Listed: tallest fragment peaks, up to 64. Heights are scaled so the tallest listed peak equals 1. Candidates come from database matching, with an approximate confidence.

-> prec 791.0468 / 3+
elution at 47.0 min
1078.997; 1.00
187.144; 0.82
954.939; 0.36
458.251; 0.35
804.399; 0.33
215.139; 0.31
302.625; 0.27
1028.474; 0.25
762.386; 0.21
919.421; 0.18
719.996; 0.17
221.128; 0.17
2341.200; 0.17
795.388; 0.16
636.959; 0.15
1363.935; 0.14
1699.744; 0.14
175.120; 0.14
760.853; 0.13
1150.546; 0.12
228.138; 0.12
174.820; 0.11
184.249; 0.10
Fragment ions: 1078.997 (y17++), 187.144 (a2+), 954.939 (y15++), 458.251 (y3+), 804.399 (y12++), 215.139 (b2+), 1028.474 (y16++), 919.421 (y14++), 795.388 (y12-H2O++), 175.120 (y1+)
Sequences that fit: {"TITFADDKETVYEREDWPR": 0.90}
Modifications: none
Molecular formula: C105H155N27O36
Bonds covered: 7 of 18
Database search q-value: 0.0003
Protein match: Ketol-acid reductoisomerase, mitochondrial (ASPBRDRAFT_45871, A0A1L9UCW8)
Position in protein: 55-73
Neutral mass: 2370.119 Da

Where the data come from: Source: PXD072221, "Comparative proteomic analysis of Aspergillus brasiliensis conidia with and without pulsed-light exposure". Species of origin: Aspergillus brasiliensis CBS 101740. Recorded for this sample: strain: CBS 101740; material: conidia; treatment: pulsed light; dose: 1.24 J/cm2. The digesting enzyme was trypsin. Spectra from Q Exactive HF.